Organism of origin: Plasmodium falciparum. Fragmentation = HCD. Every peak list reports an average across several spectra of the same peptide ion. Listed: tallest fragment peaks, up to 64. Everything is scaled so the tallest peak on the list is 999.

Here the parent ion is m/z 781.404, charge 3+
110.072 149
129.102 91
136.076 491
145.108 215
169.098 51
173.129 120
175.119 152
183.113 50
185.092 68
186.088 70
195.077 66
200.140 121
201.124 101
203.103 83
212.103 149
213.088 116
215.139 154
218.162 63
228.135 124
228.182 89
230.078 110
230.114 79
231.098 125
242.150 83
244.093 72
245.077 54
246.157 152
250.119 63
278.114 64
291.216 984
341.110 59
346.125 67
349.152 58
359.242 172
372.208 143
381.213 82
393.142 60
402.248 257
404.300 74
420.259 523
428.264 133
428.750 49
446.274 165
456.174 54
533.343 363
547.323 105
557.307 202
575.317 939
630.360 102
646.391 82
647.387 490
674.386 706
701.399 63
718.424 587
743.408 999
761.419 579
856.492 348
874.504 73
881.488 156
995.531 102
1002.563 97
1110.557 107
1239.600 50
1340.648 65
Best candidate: [iTRAQ4plex]-TLSEVSIQTEDNYANLEK[iTRAQ4plex]
Posterior probability: 99%
Mods: an iTRAQ 4-plex tag on the N-terminus and an iTRAQ 4-plex tag on K18
Elemental formula: C95[13C]6H164N24[15N]2O37
Intensity explained: 89%
Bond coverage: 17 of 17
Annotation: [(291.216, "y1"), (420.259, "y2"), (533.343, "y3"), (647.387, "y4"), (718.424, "y5"), (881.488, "y6"), (995.531, "y7"), (1110.557, "y8"), (1239.600, "y9"), (1340.648, "y10"), (246.157, "b1"), (359.242, "b2"), (446.274, "b3"), (575.317, "b4"), (674.386, "b5"), (761.419, "b6"), (874.504, "b7"), (1002.563, "b8"), (402.248, "y2-H2O"), (630.360, "y4-NH3"), (701.399, "y5-NH3"), (428.264, "b3-H2O"), (557.307, "b4-H2O"), (743.408, "b6-H2O"), (856.492, "b7-H2O"), (218.162, "a1"), (547.323, "a4"), (646.391, "a5"), (173.129, "internal LS-CO"), (183.113, "internal LS-H2O"), (186.088, "internal AN"), (200.140, "internal NL-CO"), (201.124, "internal LS"), (203.103, "internal TE-CO"), (212.103, "internal QT-H2O"), (213.088, "internal TE-H2O"), (228.135, "internal NL"), (230.078, "internal DN"), (230.114, "internal QT"), (231.098, "internal TE"), (242.150, "internal IQ"), (245.077, "internal ED"), (250.119, "internal NY-CO"), (278.114, "internal NY"), (346.125, "internal TED"), (349.152, "internal NYA"), (393.142, "internal DNY"), (136.076, "imm(Y)"), (145.108, "whole tag")]